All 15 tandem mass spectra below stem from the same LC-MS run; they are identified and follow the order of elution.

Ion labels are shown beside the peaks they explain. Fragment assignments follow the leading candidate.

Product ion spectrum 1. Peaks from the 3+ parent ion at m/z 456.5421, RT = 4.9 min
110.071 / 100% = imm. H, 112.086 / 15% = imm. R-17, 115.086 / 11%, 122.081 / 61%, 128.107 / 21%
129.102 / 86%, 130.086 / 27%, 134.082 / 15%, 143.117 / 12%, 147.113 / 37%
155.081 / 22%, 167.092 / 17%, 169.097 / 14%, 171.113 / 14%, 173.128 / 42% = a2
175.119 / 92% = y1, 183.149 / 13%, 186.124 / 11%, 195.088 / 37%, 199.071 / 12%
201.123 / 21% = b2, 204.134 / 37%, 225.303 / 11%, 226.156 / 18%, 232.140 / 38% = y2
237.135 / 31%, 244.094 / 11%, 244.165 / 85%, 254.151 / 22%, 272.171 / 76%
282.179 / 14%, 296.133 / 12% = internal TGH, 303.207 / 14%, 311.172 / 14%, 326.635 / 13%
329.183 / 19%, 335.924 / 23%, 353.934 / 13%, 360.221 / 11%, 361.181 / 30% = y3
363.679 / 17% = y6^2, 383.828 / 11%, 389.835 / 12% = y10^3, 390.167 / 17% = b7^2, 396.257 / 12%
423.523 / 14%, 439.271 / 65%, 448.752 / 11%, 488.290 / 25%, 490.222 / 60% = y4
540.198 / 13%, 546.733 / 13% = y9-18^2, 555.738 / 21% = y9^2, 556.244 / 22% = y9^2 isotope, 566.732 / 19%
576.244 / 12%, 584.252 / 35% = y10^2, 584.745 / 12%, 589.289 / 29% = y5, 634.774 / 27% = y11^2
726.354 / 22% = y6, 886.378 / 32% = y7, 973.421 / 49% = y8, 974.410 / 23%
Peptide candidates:
1) VTGHSC(+57.02)HVEEGR, confident, 99%
Formula: C54H86N20O20S | Monoisotopic mass: 1366.6048 Da | Bond coverage: 11 of 11 | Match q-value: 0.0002 | Precursor neutral mass: 1366.604 Da

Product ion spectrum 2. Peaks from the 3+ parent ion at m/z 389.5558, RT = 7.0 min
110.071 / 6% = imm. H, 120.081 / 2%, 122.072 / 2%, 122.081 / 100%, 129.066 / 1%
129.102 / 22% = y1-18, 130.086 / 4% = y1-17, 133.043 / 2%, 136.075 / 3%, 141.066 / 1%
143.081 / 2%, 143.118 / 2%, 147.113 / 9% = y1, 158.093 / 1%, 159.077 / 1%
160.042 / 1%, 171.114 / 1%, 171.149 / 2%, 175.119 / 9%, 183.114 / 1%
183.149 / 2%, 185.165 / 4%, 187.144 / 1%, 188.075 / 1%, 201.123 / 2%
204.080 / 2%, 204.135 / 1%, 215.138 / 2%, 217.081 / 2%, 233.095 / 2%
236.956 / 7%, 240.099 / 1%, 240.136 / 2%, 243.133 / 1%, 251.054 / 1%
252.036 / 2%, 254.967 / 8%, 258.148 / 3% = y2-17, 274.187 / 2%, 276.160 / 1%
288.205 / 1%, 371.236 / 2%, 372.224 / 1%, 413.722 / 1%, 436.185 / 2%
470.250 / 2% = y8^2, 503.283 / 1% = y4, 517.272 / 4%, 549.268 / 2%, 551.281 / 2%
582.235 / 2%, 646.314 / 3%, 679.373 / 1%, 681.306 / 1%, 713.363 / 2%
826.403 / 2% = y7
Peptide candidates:
1) KVLGEHVEQK, probable, 90%
Formula: C51H87N15O16 | Monoisotopic mass: 1165.6455 Da | Bond coverage: 4 of 9 | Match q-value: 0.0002 | Precursor neutral mass: 1165.646 Da

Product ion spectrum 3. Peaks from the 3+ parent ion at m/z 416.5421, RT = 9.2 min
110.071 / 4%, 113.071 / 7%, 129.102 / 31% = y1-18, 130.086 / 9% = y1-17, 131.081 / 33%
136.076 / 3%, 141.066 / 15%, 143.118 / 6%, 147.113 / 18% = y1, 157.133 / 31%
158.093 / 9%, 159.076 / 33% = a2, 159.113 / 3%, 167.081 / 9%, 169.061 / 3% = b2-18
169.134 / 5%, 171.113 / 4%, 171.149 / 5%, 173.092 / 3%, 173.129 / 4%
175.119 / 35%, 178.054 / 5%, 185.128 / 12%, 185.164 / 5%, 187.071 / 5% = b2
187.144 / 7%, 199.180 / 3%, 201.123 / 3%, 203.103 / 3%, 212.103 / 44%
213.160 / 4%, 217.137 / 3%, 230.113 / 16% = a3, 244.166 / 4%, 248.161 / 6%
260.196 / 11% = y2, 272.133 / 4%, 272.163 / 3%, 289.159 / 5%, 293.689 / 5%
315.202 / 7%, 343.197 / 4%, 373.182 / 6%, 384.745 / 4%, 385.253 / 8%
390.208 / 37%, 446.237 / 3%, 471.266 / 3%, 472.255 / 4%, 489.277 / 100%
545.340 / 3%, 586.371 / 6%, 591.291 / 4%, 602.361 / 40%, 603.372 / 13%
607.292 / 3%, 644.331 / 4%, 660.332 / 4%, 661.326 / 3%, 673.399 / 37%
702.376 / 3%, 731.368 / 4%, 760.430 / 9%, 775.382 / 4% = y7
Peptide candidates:
1) EGASKAEAEDIK, probable, 90%
Formula: C51H86N14O22 | Monoisotopic mass: 1246.6041 Da | Bond coverage: 4 of 11 | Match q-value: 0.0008 | Precursor neutral mass: 1246.604 Da
Likely also present: ASAIVTNR [z=2] - y1 175.119, b4 343.197, y3 390.208, y4 489.277, y5 602.361, y6 673.399, y7 760.430

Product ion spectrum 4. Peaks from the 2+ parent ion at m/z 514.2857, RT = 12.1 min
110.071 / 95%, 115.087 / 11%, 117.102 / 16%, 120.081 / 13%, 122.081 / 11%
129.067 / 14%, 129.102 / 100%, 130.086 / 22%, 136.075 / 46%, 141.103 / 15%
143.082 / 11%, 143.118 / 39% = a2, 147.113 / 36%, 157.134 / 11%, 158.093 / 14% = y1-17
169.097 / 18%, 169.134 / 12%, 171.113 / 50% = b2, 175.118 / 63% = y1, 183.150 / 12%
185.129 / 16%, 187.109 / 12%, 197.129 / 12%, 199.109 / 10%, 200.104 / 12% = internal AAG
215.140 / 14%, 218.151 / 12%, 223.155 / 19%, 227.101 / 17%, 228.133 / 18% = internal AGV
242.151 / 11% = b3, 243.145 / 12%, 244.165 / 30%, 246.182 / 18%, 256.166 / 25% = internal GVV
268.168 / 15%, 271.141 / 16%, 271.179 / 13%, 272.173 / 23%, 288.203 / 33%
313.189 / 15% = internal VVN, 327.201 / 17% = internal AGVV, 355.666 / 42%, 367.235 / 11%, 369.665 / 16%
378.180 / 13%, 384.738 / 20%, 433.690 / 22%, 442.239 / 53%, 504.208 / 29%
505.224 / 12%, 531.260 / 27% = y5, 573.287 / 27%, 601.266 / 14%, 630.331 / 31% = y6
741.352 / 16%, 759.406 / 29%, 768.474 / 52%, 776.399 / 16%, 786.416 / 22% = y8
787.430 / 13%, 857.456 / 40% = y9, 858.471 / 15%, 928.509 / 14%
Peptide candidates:
1) VAAGVVNAGNR, confident, 99%
Formula: C42H74N16O14 | Monoisotopic mass: 1026.5570 Da | Bond coverage: 5 of 10 | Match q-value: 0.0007 | Precursor neutral mass: 1026.557 Da

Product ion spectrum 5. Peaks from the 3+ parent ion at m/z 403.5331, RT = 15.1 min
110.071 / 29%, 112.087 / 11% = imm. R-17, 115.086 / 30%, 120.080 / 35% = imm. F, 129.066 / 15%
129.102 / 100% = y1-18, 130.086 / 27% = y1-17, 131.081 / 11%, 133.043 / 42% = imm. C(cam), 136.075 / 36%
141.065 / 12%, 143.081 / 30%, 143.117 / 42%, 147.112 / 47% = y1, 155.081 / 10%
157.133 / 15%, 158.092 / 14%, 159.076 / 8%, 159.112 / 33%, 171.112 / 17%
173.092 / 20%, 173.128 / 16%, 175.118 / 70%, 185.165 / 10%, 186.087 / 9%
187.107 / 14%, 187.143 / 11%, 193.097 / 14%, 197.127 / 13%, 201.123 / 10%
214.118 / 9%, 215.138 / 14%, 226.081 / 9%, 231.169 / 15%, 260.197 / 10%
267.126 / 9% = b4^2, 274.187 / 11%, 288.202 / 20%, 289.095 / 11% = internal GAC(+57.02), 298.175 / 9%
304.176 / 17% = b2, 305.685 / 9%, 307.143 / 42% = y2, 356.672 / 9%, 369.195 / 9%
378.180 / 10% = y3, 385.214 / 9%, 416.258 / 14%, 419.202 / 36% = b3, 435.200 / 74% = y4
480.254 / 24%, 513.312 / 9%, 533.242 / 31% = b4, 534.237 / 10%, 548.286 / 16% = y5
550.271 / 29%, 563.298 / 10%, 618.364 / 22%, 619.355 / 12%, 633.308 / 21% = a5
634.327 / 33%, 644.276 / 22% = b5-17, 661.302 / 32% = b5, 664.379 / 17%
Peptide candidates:
1) RFDNQLGAC(+57.02)K, confident, 99%
Formula: C50H81N17O16S | Monoisotopic mass: 1207.5768 Da | Bond coverage: 8 of 9 | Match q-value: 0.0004 | Precursor neutral mass: 1207.577 Da

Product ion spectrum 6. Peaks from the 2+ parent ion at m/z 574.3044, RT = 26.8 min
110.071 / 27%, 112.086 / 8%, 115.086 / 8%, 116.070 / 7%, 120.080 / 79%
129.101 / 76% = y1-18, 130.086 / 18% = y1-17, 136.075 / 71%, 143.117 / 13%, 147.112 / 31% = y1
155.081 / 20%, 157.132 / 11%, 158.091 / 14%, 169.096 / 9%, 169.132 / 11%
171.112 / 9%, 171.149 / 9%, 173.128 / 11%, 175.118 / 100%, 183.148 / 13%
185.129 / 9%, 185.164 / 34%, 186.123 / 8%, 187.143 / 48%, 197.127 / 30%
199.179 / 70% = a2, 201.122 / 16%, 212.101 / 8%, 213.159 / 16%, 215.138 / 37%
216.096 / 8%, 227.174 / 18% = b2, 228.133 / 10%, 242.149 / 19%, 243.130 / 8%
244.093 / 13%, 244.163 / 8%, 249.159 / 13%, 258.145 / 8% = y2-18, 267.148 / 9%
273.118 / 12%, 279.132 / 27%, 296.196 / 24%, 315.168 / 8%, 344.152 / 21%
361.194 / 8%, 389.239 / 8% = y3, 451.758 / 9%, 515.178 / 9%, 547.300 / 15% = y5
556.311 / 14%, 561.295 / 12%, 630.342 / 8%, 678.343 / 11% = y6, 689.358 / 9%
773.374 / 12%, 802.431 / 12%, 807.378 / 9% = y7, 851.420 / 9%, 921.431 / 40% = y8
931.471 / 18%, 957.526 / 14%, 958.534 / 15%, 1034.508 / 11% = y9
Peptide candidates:
1) IINEMSAIEK, confident, 99%
Formula: C49H86N12O17S | Monoisotopic mass: 1146.5955 Da | Bond coverage: 7 of 9 | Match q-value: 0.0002 | Precursor neutral mass: 1146.594 Da

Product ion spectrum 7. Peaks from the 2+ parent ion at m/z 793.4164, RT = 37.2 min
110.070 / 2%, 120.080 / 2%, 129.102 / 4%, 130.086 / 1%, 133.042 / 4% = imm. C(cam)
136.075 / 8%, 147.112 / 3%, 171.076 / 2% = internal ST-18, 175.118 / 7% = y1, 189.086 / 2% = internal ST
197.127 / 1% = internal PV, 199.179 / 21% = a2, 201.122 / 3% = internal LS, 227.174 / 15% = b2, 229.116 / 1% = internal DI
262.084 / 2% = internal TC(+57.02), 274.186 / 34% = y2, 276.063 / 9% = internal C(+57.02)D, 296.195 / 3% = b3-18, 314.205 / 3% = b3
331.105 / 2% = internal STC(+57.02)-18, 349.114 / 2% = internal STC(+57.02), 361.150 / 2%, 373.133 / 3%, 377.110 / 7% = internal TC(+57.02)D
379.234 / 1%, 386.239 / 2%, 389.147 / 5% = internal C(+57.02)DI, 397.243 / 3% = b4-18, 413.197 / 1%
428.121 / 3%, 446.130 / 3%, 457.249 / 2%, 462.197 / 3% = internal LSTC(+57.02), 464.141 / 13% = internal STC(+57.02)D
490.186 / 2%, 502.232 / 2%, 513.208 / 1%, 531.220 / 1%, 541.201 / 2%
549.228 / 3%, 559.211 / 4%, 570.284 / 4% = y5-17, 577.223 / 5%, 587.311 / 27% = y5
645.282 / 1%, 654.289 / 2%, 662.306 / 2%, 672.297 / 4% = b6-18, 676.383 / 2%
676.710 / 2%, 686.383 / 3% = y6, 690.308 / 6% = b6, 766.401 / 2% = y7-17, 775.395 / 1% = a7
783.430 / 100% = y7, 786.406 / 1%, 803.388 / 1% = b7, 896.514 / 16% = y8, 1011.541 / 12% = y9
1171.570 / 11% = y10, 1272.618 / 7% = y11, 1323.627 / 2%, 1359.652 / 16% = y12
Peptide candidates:
1) LLSTC(+57.02)DIPVPTDVR, confident, 99%
Formula: C68H116N18O23S | Monoisotopic mass: 1584.8181 Da | Bond coverage: 10 of 13 | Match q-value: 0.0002 | Precursor neutral mass: 1584.818 Da

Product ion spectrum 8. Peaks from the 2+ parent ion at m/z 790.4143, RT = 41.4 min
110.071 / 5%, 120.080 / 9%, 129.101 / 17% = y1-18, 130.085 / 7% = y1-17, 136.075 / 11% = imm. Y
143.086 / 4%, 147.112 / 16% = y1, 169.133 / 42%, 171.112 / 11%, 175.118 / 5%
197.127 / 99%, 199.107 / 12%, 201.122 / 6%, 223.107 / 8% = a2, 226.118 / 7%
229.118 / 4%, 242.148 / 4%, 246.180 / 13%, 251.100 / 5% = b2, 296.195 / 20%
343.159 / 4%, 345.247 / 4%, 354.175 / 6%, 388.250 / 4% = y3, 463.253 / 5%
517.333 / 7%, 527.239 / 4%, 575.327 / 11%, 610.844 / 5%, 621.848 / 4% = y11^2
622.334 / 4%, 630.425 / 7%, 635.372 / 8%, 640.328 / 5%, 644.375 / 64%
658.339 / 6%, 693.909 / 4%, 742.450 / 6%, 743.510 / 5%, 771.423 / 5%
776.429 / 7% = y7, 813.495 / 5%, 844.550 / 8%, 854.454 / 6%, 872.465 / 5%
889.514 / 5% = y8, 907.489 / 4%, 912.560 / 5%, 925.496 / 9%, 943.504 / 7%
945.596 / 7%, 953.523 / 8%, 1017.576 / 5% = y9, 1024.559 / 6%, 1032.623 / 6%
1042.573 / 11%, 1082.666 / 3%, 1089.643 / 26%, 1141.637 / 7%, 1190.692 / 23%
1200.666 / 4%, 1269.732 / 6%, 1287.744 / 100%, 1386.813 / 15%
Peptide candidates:
1) SYSPQQISAMVLQK, probable, 90%
Formula: C69H114N18O22S | Monoisotopic mass: 1578.8076 Da | Bond coverage: 7 of 13 | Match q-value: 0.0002 | Precursor neutral mass: 1578.814 Da

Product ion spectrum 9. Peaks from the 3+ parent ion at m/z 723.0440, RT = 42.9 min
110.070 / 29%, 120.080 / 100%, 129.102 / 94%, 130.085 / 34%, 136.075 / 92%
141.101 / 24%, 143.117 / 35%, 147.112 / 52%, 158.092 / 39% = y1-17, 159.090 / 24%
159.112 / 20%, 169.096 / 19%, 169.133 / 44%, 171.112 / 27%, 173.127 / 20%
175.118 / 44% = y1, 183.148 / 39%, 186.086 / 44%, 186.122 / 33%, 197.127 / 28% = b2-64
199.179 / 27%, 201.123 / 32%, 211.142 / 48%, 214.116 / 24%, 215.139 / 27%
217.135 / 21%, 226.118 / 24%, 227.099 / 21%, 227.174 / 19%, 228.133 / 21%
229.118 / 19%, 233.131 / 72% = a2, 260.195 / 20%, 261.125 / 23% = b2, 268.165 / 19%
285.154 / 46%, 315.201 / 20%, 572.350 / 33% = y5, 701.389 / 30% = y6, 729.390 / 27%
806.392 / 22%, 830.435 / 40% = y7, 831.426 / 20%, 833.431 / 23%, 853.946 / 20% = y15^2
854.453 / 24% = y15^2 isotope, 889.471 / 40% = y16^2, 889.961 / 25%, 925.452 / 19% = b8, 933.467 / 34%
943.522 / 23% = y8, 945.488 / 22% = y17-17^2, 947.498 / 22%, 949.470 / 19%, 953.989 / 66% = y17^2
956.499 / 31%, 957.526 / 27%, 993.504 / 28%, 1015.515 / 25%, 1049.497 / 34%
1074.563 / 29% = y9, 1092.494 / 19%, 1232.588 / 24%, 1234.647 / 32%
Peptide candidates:
1) M(+15.99)IEAPRPNPAMIEEGLLNR, probable, 90%
Formula: C92H155N27O29S2 | Monoisotopic mass: 2166.0925 Da | Bond coverage: 10 of 18 | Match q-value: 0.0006 | Precursor neutral mass: 2166.110 Da

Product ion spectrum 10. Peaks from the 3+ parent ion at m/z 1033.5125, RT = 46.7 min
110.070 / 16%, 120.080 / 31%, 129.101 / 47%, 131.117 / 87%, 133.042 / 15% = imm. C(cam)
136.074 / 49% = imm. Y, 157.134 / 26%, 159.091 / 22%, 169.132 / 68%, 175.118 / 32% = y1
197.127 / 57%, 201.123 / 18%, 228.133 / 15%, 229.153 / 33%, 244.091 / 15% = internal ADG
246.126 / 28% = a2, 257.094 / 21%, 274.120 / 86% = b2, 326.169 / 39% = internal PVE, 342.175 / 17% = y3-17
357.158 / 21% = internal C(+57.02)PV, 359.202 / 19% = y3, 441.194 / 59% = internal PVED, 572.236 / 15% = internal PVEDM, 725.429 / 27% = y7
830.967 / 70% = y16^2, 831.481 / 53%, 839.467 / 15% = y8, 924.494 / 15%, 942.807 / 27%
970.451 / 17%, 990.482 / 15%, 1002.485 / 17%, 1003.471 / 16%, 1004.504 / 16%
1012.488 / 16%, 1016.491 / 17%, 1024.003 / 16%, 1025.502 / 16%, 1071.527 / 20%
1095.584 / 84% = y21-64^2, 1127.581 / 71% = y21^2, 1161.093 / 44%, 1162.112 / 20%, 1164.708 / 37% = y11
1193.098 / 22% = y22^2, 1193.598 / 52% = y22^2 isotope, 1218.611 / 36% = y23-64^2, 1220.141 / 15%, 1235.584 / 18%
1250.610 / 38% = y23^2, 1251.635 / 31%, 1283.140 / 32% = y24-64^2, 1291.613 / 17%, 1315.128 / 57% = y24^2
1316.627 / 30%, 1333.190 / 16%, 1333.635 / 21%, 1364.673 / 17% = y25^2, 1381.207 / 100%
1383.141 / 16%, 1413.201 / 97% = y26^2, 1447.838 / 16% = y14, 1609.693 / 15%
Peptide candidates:
1) IC(+57.02)PVEDMPYM(+15.99)ADGRPADIVLNPLGVPSR, probable, 90%
Formula: C134H216N36O42S3 | Monoisotopic mass: 3097.5035 Da | Bond coverage: 13 of 27 | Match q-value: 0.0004 | Precursor neutral mass: 3097.516 Da

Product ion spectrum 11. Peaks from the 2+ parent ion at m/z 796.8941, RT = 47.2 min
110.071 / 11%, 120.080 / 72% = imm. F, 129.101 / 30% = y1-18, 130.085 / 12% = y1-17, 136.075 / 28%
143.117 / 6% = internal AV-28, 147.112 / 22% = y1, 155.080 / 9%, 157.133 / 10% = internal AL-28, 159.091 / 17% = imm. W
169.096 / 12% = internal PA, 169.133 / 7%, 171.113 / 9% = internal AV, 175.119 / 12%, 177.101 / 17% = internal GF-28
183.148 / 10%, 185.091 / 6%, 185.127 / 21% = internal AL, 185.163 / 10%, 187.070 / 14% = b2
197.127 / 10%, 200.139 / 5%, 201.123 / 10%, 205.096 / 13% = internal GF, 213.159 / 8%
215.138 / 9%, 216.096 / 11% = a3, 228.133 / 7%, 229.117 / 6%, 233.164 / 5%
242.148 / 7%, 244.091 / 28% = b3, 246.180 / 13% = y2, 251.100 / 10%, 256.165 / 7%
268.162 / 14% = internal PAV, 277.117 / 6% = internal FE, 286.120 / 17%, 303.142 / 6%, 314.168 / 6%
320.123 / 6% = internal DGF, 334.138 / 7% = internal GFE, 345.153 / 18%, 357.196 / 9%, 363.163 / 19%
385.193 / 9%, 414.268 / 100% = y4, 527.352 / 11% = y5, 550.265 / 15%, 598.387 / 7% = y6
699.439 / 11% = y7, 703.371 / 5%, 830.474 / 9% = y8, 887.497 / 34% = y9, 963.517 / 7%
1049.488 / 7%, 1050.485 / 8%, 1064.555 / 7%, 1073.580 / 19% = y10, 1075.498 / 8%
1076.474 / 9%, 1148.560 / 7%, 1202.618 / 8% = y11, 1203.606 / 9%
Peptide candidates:
1) ADGFEWGMTALPAVK, confident, 99%
Formula: C73H109N17O21S | Monoisotopic mass: 1591.7705 Da | Bond coverage: 12 of 14 | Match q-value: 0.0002 | Precursor neutral mass: 1591.774 Da

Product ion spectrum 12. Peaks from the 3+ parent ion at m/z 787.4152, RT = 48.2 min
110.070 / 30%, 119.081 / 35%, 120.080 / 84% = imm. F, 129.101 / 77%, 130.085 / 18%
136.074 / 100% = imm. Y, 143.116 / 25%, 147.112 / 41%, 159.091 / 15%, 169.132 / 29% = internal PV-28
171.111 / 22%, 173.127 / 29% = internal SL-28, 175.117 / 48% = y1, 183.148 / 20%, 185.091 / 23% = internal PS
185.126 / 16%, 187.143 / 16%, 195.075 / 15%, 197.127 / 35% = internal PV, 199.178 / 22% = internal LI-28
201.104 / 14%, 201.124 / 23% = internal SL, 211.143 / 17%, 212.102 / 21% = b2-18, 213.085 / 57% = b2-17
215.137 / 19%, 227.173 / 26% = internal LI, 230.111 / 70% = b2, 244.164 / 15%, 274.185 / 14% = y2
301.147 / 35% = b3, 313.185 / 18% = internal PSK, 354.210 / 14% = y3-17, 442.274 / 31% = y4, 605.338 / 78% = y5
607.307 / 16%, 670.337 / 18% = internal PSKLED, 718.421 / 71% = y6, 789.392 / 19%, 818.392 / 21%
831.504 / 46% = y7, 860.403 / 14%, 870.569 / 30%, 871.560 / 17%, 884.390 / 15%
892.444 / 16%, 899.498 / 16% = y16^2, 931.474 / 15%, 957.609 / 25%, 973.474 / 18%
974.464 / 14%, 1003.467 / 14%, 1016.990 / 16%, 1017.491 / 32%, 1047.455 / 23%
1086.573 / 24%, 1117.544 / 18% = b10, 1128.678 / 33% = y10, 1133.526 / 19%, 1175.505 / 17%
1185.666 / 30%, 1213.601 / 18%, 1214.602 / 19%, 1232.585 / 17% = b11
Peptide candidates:
1) TQAFDPSKLEDPSLIIYAPVR, probable, 90%
Formula: C108H170N26O33 | Monoisotopic mass: 2359.2424 Da | Bond coverage: 11 of 20 | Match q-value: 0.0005 | Precursor neutral mass: 2359.224 Da

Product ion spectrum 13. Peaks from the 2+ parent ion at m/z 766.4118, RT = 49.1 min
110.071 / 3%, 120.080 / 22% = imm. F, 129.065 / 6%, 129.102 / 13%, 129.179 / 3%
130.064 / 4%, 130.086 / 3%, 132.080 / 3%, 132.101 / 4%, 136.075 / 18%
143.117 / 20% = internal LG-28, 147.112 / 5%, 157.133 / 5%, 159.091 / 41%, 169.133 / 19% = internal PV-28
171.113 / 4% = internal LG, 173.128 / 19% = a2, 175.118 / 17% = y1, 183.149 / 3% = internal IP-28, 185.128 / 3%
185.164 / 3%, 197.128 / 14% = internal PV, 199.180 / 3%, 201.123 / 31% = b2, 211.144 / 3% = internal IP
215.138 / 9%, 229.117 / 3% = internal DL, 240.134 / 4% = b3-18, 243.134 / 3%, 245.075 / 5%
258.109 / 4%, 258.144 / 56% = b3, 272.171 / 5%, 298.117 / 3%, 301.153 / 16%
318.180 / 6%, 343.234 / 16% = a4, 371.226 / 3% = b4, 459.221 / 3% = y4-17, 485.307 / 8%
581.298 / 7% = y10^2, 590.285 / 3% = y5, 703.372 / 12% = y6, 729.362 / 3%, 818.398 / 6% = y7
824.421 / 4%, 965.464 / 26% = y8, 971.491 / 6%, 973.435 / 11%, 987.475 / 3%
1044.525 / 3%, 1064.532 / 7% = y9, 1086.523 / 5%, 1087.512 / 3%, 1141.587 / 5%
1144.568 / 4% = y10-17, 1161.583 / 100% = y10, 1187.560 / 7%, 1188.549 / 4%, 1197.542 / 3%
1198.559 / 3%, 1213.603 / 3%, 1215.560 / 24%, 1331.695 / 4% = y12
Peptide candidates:
1) SLGIPVFDLNSVDR, confident, 99%
Formula: C68H110N18O22 | Monoisotopic mass: 1530.8042 Da | Bond coverage: 9 of 13 | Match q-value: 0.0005 | Precursor neutral mass: 1530.809 Da

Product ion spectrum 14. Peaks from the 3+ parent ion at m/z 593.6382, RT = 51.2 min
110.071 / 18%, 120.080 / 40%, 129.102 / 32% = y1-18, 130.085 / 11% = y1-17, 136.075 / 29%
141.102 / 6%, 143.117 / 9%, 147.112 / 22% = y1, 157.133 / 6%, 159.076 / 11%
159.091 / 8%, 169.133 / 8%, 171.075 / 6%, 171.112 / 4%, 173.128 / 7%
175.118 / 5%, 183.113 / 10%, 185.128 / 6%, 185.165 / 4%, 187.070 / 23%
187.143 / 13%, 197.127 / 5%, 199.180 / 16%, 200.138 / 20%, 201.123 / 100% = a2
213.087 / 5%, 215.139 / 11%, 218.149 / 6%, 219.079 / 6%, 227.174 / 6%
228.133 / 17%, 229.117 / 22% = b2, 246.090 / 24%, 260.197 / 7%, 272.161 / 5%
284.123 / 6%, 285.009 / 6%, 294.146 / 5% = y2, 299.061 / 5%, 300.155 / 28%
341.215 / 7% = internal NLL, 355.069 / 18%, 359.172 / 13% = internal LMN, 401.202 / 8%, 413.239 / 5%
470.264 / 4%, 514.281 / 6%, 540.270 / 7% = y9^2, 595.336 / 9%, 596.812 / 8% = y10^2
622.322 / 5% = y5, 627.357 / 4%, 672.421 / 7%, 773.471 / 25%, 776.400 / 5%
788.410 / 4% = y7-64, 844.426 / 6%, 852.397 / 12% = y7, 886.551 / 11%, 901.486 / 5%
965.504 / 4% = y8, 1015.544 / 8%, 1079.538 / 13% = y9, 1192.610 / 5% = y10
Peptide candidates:
1) DLMNLLNLTEKEAM(+15.99)K, confident, 99%
Formula: C75H131N19O26S2 | Monoisotopic mass: 1777.8954 Da | Bond coverage: 8 of 14 | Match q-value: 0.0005 | Precursor neutral mass: 1777.893 Da

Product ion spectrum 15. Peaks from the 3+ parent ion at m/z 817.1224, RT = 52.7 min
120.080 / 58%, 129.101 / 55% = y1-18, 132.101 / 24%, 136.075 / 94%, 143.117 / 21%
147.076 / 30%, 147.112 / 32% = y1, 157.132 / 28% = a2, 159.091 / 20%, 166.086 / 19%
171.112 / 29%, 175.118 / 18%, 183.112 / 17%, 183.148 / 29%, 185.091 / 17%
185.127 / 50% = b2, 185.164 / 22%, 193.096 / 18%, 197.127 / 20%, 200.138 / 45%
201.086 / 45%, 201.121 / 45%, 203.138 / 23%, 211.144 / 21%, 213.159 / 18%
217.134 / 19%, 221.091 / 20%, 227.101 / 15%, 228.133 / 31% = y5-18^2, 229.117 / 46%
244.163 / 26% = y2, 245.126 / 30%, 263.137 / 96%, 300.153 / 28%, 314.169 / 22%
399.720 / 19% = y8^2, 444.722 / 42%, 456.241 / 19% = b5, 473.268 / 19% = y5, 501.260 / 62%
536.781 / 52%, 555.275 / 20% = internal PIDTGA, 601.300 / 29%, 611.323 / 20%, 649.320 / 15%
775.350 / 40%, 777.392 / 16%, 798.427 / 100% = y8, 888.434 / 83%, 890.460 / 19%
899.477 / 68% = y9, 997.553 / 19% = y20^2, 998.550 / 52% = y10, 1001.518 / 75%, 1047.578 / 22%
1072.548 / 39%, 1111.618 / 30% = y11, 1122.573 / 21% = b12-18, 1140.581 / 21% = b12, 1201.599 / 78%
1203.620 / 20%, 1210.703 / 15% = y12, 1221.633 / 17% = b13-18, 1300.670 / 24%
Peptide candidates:
1) ALVGDLVQAGDTVVLVTPIDTGAPK, probable, 90%
Formula: C109H185N27O36 | Monoisotopic mass: 2448.3476 Da | Bond coverage: 11 of 24 | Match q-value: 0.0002 | Precursor neutral mass: 2448.345 Da

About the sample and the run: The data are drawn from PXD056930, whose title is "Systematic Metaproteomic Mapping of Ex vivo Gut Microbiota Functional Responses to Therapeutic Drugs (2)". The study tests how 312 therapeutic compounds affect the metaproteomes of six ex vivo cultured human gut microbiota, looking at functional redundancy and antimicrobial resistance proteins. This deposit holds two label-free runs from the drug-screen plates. Ex vivo fecal microbiota cultured with drugs; proteins trypsin-digested; label-free nanoLC-MS/MS on C18 tip column, 1 h gradient, Orbitrap Exploris 480, DDA top-15 HCD. Sample conditions: organism: human gut metagenome; material: feces (ex vivo cultured gut microbiota). Digestion protease: trypsin. Instrument: Orbitrap Exploris 480, HCD.